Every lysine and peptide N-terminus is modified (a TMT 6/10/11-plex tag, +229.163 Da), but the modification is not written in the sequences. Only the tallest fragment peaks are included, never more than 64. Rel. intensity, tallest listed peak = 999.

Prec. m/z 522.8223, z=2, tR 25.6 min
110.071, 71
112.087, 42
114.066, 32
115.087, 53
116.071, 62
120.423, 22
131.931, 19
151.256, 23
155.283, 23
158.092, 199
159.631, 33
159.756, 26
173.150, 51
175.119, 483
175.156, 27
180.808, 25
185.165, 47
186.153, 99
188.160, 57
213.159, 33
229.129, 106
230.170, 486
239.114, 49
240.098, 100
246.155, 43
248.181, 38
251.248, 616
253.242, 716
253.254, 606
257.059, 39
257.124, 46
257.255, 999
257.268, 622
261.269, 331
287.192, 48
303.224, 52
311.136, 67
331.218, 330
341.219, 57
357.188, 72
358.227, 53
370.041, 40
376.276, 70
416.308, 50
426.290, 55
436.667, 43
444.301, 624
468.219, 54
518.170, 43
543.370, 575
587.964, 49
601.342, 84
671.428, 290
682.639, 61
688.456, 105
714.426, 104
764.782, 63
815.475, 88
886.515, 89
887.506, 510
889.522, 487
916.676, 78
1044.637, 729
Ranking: {"TLVQQAR": 0.99}
Mods: only the fixed ones
Molecular formula: C42[13C]4H82N13[15N]O13
Matched intensity: 39%
Cleavages seen: 6 of 6
Ions assigned:
- 175.119: y1
- 246.155: y2
- 601.342: y5
- 714.426: y6
- 331.218: b1
- 444.301: b2
- 543.370: b3
- 671.428: b4
- 158.092: y1-NH3
- 229.129: y2-NH3
- 357.188: y3-NH3
- 426.290: b2-H2O
- 303.224: a1
- 416.308: a2
- 1044.637: p
- 341.219: LVQ internal
- 112.087: imm(R-NH3)
- 230.170: whole tag

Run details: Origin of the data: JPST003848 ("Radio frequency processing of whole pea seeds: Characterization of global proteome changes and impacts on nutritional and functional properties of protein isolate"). The sample was obtained from Lathyrus oleraceus subsp. oleraceus. Enzymatic digestion was performed using trypsin. Instrument for these spectra: Q Exactive.